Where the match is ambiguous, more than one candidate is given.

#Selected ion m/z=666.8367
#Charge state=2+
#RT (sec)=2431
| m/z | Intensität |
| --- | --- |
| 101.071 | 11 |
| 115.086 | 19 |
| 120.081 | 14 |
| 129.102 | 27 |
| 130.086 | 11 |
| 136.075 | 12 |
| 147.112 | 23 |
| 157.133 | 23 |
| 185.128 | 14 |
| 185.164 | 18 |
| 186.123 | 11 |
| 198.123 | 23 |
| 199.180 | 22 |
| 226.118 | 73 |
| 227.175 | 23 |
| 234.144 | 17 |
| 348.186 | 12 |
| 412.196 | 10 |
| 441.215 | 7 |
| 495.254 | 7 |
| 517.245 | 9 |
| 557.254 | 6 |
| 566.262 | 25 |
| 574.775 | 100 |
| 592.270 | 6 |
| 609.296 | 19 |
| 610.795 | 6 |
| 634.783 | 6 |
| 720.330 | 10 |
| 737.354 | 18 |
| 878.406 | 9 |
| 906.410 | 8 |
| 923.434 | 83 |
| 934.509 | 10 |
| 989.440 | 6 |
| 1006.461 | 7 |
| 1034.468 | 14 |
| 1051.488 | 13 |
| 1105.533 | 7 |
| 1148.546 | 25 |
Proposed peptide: IAPQWQNFNSK
ID confidence: 99%
Other possibilities: -
Elemental formula: C61H89N17O17; Precursor mass error: -2.5 ppm; Explained intensity: 78%; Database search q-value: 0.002; Neutral mass: 1331.659 Da
Ion assignments: y9++ (574.775); y7 (923.434); PQ internal (226.118); y1-H2O (129.102); y9-NH3++ (566.262); y9 (1148.546); y1 (147.112); PQ-CO internal (198.123); a2 (157.133); y5 (609.296); y6 (737.354); y2 (234.144); b2 (185.128); y8-NH3 (1034.468); imm. F (120.081); y8 (1051.488); y3 (348.186); imm. Q (101.071); y1-NH3 (130.086); PQW internal (412.196); y6-NH3 (720.330); y8-H2O++ (517.245); y7-NH3 (906.410); y4 (495.254); y5-NH3 (592.270)

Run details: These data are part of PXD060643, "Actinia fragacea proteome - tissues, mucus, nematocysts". Species: Actinia fragacea. Cleavage enzyme: trypsin. Instrument: Q Exactive HF.